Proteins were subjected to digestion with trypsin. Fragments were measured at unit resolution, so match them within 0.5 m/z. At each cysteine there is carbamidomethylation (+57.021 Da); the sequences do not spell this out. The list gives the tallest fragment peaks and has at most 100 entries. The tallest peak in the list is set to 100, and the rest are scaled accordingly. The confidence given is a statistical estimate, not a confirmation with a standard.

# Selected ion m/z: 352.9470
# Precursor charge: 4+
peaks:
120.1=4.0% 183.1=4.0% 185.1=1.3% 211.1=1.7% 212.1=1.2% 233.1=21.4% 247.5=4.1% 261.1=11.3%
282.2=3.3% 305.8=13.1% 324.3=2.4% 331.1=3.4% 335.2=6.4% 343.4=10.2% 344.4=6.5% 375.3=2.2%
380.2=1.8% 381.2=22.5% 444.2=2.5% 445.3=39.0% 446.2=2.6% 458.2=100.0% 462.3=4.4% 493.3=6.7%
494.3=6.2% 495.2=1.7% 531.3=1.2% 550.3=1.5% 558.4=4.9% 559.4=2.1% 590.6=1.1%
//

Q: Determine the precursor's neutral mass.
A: 1407.759 Da = 4 × (m/z − 1.00728).

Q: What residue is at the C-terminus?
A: R (arginine).

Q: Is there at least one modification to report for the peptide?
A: None to report.

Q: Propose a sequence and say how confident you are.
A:
1. IDHKRLDINER, 0.99

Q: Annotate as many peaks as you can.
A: y7^3 at 305.8; y7^2 at 458.2